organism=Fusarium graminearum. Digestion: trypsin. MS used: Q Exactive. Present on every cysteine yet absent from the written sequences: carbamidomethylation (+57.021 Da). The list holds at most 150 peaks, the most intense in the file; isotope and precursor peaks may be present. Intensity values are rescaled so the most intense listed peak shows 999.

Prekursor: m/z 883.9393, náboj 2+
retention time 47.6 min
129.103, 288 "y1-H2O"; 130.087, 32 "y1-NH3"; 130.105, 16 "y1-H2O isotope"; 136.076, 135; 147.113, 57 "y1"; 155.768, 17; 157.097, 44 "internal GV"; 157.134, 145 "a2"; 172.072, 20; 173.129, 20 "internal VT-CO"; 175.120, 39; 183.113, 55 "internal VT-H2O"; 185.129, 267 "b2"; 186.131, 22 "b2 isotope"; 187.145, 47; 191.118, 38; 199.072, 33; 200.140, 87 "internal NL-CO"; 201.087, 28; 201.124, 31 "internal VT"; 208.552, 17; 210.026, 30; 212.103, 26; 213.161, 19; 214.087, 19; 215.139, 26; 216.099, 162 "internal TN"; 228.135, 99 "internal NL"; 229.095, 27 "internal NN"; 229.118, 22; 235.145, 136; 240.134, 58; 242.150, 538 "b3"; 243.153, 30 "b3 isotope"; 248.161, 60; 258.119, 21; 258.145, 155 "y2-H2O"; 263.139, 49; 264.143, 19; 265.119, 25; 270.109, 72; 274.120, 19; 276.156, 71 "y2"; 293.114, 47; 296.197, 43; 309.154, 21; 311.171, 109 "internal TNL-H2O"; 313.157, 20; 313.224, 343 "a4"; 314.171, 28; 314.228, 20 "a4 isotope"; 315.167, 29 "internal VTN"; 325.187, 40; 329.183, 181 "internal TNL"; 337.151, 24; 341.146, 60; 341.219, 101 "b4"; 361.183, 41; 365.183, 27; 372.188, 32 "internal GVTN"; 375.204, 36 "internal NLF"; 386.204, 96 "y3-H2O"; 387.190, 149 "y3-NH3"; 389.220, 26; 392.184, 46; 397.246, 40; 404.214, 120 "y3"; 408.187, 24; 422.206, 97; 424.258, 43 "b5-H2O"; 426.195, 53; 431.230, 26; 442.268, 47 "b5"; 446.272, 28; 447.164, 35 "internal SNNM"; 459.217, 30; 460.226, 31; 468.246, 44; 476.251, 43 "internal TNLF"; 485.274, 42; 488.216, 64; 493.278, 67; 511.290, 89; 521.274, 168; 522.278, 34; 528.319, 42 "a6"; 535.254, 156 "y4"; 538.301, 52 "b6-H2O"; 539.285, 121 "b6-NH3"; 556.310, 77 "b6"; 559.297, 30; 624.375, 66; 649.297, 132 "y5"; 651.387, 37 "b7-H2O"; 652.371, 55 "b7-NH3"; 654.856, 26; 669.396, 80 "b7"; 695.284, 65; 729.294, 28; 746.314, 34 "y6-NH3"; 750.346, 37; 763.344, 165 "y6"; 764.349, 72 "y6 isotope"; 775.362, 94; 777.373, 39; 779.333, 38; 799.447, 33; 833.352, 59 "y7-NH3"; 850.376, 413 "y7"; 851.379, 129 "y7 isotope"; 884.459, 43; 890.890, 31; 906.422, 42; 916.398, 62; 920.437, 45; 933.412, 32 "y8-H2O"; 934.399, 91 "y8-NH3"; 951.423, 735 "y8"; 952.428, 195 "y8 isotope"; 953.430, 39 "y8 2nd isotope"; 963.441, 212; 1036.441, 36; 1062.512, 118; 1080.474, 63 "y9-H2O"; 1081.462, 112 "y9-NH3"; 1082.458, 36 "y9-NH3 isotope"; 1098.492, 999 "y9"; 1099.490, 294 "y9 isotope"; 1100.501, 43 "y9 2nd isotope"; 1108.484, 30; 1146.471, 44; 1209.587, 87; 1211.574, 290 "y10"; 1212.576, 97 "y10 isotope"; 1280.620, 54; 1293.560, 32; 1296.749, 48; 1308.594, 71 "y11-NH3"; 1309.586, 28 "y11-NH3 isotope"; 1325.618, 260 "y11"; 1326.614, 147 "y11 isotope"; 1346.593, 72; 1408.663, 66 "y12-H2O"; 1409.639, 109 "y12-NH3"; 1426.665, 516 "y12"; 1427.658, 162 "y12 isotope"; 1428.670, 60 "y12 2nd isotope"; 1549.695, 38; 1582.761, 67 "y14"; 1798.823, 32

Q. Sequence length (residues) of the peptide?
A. The peptide is 16 residues long.

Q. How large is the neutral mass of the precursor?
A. Result 1765.864 Da; calc: (m/z − 1.00728) × 2.

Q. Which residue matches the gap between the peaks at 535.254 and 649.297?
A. The gap comes to 114.043. The residue that fits is asparagine (N), residue mass 114.043.

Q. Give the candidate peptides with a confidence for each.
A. LAGVTNLFTSNNMQEK
Match confidence: 0.99
Probably mixed in: AFPGDAFVGEEDSSALR, charge 2, m/z 884.41; its peaks: 175.120 = y1; 446.272 = y4; 488.216 = b5; 777.373 = y7; 906.422 = y8; 963.441 = y9; 1062.512 = y10; 1280.620 = y12